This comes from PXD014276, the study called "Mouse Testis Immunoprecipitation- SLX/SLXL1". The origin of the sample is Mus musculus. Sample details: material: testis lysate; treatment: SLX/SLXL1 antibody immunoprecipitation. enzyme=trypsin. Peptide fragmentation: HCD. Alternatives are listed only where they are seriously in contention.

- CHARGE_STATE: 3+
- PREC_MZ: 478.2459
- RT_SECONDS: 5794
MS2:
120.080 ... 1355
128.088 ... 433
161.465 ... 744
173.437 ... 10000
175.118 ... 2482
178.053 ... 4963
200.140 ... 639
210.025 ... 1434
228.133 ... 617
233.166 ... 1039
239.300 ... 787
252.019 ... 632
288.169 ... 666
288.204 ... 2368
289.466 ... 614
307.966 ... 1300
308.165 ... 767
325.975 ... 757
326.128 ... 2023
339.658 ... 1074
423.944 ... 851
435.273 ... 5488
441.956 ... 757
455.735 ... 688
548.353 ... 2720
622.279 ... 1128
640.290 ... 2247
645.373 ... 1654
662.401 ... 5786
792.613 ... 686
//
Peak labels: y1 (175.118); y2 (288.204); y3 (435.273); y4 (548.353); y5 (662.401); b3 (326.128); b6 (640.290); y5-NH3 (645.373); b6-H2O (622.279); int. LN-CO (200.140); int. LN (228.133); imm. F (120.080)
First choice: MGHLNSMNIFLR (prob. 99%)
Formula: C62H101N19O16S2
Bonds covered: 7 of 11
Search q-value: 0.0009
Protein: Dynein axonemal heavy chain 8 (Dnah8, Q91XQ0)
Location: 4489-4500
Protein's organism: Mus musculus
Neutral mass: 1431.716 Da